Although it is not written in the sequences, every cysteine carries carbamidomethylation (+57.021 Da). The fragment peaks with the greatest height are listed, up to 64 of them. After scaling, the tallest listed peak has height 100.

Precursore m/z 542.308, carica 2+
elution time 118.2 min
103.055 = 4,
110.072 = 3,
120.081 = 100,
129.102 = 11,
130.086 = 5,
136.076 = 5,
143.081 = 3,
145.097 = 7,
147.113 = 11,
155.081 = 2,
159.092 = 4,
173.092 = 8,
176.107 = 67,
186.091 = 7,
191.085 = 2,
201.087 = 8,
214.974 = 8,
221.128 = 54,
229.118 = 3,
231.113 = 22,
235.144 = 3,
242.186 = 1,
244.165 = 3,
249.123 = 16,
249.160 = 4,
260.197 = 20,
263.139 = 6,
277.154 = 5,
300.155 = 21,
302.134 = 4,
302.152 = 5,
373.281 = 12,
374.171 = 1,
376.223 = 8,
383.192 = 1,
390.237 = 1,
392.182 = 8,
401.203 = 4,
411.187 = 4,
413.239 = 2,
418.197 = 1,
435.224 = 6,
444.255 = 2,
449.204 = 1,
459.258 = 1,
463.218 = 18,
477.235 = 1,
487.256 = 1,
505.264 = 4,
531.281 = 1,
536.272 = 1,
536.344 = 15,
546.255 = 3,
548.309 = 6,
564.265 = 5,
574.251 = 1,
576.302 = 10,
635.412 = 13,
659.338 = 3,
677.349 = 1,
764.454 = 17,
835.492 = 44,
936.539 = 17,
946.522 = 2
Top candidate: FTAEVYILK - high, 99%
Modified residues: none; Elemental formula: C53H82N10O14; Calculated mass: 1082.6012 Da; Share of listed intensity explained: 76%; Bonds covered: 8 of 8; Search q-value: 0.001; Order not fixed by the main ion series: none
Ion assignments:
m/z 147.113: y1
m/z 260.197: y2
m/z 373.281: y3
m/z 536.344: y4
m/z 635.412: y5
m/z 764.454: y6
m/z 835.492: y7
m/z 936.539: y8
m/z 249.123: b2
m/z 449.204: b4
m/z 129.102: y1-H2O
m/z 130.086: y1-NH3
m/z 242.186: y2-H2O
m/z 231.113: b2-H2O
m/z 302.152: b3-H2O
m/z 221.128: a2
m/z 145.097: internal TA-CO
m/z 155.081: internal TA-H2O
m/z 173.092: internal TA
m/z 201.087: internal AE
m/z 229.118: internal EV
m/z 235.144: internal VY-CO
m/z 249.160: internal YI-CO
m/z 263.139: internal VY
m/z 277.154: internal YI
m/z 300.155: internal AEV
m/z 302.134: internal TAE
m/z 374.171: internal EVY-H2O
m/z 376.223: internal VYI
m/z 390.237: internal YIL
m/z 392.182: internal EVY
m/z 401.203: internal TAEV
m/z 463.218: internal AEVY
m/z 505.264: internal EVYI
m/z 120.081: immonium F
m/z 136.076: immonium Y

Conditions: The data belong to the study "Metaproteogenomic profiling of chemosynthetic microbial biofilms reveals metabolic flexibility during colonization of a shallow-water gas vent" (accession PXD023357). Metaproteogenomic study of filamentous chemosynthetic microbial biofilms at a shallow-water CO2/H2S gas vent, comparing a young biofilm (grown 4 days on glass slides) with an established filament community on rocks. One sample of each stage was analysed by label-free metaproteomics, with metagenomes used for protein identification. Sample details: organism: microbial mat metagenome (Epsilon- and Gammaproteobacteria); material: filamentous microbial biofilm; setting: shallow-water marine gas vent, about 3 m depth; extract: total protein, Laemmli buffer and urea, in-gel trypsin digest; method: label-free nanoLC-MS/MS, C18, Q Exactive HF, data-dependent acquisition. For digestion, trypsin was used.